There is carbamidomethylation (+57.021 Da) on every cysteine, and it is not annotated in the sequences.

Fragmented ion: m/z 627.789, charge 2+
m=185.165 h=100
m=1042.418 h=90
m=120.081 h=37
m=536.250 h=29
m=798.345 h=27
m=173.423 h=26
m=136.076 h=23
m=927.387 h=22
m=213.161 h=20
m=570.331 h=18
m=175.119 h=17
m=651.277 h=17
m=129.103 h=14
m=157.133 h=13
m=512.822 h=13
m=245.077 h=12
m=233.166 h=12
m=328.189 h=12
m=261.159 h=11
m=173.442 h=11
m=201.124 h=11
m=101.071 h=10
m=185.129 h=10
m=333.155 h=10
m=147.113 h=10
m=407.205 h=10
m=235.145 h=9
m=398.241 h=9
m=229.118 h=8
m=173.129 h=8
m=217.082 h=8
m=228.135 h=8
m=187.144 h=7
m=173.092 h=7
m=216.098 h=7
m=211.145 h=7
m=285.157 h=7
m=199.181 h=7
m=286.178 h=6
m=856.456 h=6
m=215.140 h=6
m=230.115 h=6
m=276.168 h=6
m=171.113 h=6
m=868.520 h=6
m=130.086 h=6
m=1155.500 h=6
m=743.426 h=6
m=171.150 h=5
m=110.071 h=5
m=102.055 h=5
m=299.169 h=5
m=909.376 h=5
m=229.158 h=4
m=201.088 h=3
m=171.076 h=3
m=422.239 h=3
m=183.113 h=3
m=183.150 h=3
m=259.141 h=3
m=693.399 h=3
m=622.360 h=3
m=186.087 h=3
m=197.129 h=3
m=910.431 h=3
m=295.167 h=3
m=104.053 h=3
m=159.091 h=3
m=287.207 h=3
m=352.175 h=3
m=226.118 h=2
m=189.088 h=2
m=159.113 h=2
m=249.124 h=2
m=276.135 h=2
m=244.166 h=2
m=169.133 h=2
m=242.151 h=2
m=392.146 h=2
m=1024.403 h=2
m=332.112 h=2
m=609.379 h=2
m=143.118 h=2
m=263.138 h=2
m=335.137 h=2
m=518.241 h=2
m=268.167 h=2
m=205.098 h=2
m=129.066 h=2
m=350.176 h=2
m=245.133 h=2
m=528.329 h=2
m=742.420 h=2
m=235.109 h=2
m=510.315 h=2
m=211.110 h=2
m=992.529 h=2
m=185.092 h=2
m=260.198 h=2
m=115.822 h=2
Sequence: VIDEFDEMTR, secure
Mods: none
Elemental formula: C53H83N13O20S
Calculated monoisotopic mass: 1253.5598 Da
Explained intensity: 52%
Precursor neutral mass: 1253.563 Da
Residues the ladder does not order: none
Peak annotations:
mz,ion
102.055,imm(E)
104.053,imm(M)
120.081,imm(F)
175.119,y1
185.165,a2
201.124,internal-ID-28
213.161,b2
217.082,internal-DE-28
229.118,internal-ID
245.077,internal-DE
259.141,y2-17
276.168,y2
328.189,b3
392.146,internal-DEF
407.205,y3
518.241,y4-18
536.250,y4
651.277,y5
798.345,y6
909.376,y7-18
927.387,y7
1024.403,y8-18
1042.418,y8
1155.500,y9

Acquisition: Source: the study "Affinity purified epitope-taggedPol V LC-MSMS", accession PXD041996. Organism: Arabidopsis thaliana. The sample: strain: T87 cell line; material: cultured cells; genotype: stably expressing 3xFLAG-10xHis-NRPE1 and GFP; extract: anti-FLAG affinity purified Pol V complex; medium: JPL3 medium. Proteins were subjected to digestion with trypsin. Precursors were fragmented using HCD; instrument: Q Exactive.